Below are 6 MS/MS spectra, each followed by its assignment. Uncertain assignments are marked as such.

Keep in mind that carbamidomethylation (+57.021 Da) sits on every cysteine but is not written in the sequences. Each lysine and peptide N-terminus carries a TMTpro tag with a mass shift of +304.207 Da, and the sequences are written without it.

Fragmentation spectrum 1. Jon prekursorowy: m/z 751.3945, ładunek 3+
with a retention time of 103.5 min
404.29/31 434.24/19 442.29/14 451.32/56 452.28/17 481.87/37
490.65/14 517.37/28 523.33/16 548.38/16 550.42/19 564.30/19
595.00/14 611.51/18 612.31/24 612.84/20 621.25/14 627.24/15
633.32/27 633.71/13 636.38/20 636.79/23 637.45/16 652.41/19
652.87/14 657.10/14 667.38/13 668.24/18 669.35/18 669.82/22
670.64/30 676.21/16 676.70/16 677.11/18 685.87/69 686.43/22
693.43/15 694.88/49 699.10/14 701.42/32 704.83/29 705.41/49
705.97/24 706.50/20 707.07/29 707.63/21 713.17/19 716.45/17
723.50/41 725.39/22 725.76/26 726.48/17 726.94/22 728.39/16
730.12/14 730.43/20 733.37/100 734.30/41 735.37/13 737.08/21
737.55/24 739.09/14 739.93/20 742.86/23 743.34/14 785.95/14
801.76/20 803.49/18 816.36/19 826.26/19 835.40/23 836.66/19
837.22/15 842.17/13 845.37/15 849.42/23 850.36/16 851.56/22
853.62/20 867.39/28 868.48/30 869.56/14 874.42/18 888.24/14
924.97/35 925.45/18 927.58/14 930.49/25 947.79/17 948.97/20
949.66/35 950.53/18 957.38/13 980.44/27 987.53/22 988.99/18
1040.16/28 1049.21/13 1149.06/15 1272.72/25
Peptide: SMGEGTIN(+0.98)GLLDELLQTR [fairly high, 85%]; or something unlisted [very low, 15%]
Labelled peaks: [(924.97, "b15++"), (404.29, "y3"), (868.48, "b14++"), (867.39, "b6"), (517.37, "y4"), (633.32, "b10++"), (1272.72, "y11"), (849.42, "b6-H2O"), (987.53, "y8"), (874.42, "y7"), (523.33, "b2"), (850.36, "b6-H2O 13C"), (693.43, "y12++"), (837.22, "y15++")]

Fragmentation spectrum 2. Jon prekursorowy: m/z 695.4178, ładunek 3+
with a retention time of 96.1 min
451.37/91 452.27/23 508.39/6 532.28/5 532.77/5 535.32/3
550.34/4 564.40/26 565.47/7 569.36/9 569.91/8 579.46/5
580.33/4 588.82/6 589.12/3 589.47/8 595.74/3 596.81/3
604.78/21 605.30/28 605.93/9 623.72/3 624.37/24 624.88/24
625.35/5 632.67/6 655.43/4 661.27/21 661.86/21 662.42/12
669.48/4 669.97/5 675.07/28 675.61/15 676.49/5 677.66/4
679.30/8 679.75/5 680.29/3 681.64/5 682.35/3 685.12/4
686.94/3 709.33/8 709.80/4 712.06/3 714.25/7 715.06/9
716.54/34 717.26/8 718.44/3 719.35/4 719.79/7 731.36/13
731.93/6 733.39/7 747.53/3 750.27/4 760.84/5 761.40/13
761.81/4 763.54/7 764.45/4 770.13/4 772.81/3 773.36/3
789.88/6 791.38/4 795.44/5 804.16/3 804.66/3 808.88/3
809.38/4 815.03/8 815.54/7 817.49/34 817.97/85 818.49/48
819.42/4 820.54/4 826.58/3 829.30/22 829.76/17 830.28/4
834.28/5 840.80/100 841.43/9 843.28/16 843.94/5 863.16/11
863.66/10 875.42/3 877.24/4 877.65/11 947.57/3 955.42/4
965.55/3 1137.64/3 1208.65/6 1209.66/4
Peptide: MVFINN(+0.98)IALAQIK [low, 45%]; or MVFIN(+0.98)NIALAQIK [low, 40%]; or something unlisted [very low, 15%]
The site of the modification is ambiguous.
Source protein: Leucine-rich PPR motif-containing protein, mitochondrial (LRPPRC, P42704)
Labelled peaks for the first candidate: [(451.37, "y1"), (817.97, "b12++"), (605.30, "b8++"), (564.40, "y2"), (452.27, "y1 13C"), (661.86, "b9++"), (761.40, "b11++"), (569.36, "b7++"), (565.47, "y2 13C"), (763.54, "y4"), (1208.65, "b8"), (795.44, "b4"), (1209.66, "b8 13C"), (764.45, "y4 13C"), (682.35, "b3"), (1137.64, "b7"), (947.57, "y6"), (535.32, "b2")]

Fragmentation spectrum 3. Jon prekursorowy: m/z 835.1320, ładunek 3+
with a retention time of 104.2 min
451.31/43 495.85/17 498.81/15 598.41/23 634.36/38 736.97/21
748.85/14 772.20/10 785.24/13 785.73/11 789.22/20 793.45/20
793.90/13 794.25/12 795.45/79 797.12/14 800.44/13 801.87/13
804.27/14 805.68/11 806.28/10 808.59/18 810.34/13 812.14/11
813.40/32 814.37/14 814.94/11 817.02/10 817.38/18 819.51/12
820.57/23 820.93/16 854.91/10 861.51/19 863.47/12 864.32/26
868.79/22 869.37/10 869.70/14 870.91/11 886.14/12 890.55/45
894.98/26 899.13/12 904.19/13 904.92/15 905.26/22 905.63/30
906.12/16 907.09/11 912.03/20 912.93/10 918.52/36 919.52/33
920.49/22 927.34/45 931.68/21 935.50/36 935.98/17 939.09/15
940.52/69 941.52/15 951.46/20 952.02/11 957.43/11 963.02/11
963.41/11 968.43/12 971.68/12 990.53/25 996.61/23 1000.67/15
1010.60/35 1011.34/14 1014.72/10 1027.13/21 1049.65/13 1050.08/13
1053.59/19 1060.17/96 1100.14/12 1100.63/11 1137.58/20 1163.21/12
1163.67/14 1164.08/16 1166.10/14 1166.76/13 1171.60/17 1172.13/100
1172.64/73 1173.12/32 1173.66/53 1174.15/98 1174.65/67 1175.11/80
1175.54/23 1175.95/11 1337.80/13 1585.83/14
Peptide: unidentified

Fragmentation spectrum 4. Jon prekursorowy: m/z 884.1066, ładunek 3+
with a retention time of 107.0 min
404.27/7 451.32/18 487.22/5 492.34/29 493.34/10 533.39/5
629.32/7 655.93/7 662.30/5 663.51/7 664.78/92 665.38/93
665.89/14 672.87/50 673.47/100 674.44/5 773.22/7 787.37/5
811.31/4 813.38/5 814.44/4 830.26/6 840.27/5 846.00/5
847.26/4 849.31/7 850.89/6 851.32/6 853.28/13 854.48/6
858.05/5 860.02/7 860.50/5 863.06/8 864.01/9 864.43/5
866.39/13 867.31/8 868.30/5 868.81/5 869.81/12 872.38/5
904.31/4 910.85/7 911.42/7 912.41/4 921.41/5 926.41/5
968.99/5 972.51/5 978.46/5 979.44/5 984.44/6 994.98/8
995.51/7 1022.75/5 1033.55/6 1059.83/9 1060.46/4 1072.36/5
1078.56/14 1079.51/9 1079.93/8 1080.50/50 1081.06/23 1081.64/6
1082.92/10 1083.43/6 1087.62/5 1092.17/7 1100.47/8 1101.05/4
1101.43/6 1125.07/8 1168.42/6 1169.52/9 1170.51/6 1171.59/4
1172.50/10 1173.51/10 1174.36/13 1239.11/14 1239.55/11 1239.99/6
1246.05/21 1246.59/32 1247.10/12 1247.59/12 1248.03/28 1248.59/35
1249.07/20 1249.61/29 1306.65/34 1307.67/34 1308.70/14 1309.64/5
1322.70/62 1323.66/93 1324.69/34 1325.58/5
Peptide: VEESTQVGGDPFPAVFGDFLGR, carrying a sodium ion in place of a proton (+21.982 Da) at an undetermined site [fairly high, 90%]
Source protein: Filamin-C (FLNC, Q14315)
Labelled peaks: [(1080.50, "b18++"), (672.87, "y12++"), (1306.65, "b10"), (1307.67, "b10 13C"), (492.34, "y4"), (1173.51, "b9-H2O"), (493.34, "y4 13C"), (1059.83, "y20++"), (994.98, "y19++"), (1100.47, "y10"), (404.27, "b1"), (629.32, "y5"), (662.30, "b3"), (787.37, "y15++"), (533.39, "b2"), (978.46, "b6")]

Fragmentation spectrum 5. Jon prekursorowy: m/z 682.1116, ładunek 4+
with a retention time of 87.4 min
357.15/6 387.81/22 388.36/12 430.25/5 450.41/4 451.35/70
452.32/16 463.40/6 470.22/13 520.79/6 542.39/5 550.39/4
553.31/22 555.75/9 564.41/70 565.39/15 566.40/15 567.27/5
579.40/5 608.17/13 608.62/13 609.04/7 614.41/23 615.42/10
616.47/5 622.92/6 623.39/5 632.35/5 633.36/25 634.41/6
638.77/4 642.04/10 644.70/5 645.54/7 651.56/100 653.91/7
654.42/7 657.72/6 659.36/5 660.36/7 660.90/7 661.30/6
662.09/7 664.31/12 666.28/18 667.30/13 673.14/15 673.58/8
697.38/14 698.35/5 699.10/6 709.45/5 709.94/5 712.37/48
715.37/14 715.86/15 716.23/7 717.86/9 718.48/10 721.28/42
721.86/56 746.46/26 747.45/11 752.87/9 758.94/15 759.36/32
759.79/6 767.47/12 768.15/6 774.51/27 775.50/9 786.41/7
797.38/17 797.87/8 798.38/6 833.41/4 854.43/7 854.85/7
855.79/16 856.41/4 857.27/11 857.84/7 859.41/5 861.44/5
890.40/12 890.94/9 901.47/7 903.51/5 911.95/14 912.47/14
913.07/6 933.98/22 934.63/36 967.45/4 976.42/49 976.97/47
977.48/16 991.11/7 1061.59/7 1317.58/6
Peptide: no reliable match

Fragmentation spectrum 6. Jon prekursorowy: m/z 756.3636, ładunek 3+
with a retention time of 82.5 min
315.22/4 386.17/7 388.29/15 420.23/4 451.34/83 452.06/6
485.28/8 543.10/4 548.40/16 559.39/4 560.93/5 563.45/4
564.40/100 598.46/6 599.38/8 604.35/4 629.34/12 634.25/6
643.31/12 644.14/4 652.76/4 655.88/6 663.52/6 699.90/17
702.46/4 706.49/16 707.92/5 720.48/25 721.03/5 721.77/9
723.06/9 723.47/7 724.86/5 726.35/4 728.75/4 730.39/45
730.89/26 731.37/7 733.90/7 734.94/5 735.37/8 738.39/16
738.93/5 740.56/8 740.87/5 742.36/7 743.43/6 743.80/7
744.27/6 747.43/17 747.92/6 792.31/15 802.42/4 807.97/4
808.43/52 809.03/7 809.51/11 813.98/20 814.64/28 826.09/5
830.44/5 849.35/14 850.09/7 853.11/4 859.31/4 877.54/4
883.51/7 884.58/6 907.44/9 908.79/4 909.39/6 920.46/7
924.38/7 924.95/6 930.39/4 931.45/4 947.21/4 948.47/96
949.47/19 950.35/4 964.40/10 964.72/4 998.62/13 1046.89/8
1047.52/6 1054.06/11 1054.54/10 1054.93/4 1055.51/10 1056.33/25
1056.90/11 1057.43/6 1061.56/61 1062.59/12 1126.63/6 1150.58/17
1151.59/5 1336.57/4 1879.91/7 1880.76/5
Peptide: DCIDVGWWEGELN(+0.98)GRR [medium, 80%]; or something unlisted [very low, 20%]
Labelled peaks: [(808.43, "b4"), (730.39, "y12++"), (1150.58, "b7"), (388.29, "y3"), (643.31, "y10-H2O++"), (964.40, "b6"), (907.44, "b5"), (1046.89, "b15++"), (599.38, "y5-NH3"), (485.28, "y4-H2O"), (1879.91, "b13"), (924.38, "y15++"), (598.46, "y5-H2O"), (1880.76, "b13 13C"), (1151.59, "b7 13C"), (420.23, "b1"), (802.42, "y7"), (1336.57, "b8"), (559.39, "y9++")]

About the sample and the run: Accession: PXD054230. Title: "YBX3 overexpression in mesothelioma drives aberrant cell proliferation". Organism of origin: Homo sapiens. The protease used was trypsin. Instrument: Orbitrap Fusion Lumos (fragmentation by CID). MS2 resolution: low (0.5 m/z tolerance).